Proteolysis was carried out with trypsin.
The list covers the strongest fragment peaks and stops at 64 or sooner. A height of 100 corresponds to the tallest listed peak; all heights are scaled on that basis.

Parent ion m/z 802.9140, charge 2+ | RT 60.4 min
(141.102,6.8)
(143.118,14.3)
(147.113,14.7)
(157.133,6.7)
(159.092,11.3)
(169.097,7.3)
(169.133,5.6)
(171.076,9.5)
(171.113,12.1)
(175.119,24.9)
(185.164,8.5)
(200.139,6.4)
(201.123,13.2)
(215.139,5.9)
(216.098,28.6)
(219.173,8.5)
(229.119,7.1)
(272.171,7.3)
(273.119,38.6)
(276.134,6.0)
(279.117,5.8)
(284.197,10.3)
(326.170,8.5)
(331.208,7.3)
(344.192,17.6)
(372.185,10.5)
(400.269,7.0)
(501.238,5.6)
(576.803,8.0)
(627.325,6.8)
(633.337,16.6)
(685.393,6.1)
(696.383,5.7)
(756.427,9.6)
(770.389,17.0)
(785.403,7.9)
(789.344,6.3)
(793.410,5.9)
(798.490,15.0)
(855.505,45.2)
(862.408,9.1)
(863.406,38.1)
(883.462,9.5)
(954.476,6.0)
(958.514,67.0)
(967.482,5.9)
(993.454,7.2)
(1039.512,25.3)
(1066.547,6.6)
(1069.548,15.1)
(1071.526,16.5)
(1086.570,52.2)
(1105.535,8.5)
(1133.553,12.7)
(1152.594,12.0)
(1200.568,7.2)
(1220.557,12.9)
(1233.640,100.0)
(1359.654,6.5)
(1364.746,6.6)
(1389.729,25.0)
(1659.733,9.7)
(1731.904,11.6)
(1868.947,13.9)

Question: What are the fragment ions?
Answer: y1 = 175.119, y3 = 331.208, y8 = 798.490, y9 = 855.505, y10 = 958.514, y11 = 1086.570, y12 = 1233.640, y14 = 1389.729, b2 = 216.098, b3 = 273.119, b4 = 372.185, y11-NH3 = 1069.548, a4 = 344.192, int. PA-CO = 141.102, int. IG-CO = 143.118, int. PA = 169.097, int. IG = 171.113, int. FQ = 276.134

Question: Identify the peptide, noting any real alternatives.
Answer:
* SQGVFQCGPASVIGVR - 0.99

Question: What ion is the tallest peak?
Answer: m/z 1233.640, ion y12, the last 12 residues (FQCGPASVIGVR), charge 1+.

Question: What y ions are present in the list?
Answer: y1, y3, y8, y9, y10, y11, y12 and y14.

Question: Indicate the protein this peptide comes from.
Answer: Protein-glutamine gamma-glutamyltransferase E (TGM3, Q08188), residues 361 to 376.